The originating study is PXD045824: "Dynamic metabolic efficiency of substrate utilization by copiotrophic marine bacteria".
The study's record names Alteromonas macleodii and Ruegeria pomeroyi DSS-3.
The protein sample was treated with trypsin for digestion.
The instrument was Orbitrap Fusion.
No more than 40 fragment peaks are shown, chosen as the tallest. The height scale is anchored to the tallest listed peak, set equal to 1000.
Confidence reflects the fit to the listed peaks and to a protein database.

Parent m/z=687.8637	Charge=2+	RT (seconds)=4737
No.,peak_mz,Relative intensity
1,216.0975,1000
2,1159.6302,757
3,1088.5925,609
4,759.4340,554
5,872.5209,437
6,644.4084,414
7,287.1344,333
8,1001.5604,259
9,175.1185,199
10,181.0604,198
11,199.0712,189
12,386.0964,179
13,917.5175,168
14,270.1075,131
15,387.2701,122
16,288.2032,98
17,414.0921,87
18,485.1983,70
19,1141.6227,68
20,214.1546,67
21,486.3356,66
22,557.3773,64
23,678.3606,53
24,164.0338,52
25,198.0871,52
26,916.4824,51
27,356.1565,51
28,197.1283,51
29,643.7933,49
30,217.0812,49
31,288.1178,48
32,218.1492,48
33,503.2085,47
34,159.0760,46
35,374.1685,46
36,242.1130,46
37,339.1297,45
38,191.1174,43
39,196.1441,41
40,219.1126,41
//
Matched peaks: internal AS = 159.0760, y1 = 175.1185, b2-H2O = 198.0871, b2-NH3 = 199.0712, b2 = 216.0975, internal SE = 217.0812, b3-NH3 = 270.1075, b3 = 287.1344, internal ASE = 288.1178, y2 = 288.2032, b4-H2O = 356.1565, b4 = 374.1685, y3 = 387.2701, b5-H2O = 485.1983, y4 = 486.3356, b5 = 503.2085, y5 = 557.3773, y6 = 644.4084, y7 = 759.4340, y8 = 872.5209, y9 = 1001.5604, y10 = 1088.5925, y11-H2O = 1141.6227, y11 = 1159.6302
Match: SQASEIDSAVVLR
Chance of being right: 99%
Modified residues: none; Molecular formula: C57H99N17O22; Error: -1.6 ppm; Bond coverage: 11 of 12; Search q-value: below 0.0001; From protein: Efflux transporter, RND family, MFP subunit (SPO2331, Q5LR01); Position in protein: 87-99; Species: Ruegeria pomeroyi; Order taken from the database: S1-Q2